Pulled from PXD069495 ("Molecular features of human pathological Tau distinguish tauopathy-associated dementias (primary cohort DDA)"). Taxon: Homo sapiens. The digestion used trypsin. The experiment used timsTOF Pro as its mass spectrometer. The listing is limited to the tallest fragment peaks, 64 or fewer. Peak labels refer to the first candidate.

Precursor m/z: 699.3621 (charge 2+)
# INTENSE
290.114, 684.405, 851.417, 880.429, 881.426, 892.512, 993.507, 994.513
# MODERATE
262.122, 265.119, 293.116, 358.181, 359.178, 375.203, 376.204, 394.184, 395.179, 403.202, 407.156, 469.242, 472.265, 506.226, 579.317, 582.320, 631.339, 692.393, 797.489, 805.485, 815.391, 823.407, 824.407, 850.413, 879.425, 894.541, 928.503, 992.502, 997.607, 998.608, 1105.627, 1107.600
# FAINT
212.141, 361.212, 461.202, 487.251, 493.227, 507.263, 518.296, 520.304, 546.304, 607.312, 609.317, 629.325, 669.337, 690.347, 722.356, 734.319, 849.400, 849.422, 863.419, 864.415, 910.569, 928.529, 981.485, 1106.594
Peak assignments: a_2 (265.119) | b_2 (293.116) | y_3 (361.212) | b_3 (407.156) | b_4 (506.226) | y_5 (579.317) | y_11-NH3++ (609.317) | y_6 (692.393) | y_7 (805.485) | y_8 (892.512) | y_10 (1105.627)
Ranked matches: {"YENVSILFADVK": "90%"}
Precursor mass error: -10.1 ppm | Matched intensity: 18% | From protein: Adenylate cyclase type 8 (ADCY8, P40145) | Observed mass: 1396.710 Da | Residues the ladder does not order: Y1-E2, F8-A9, D10-K12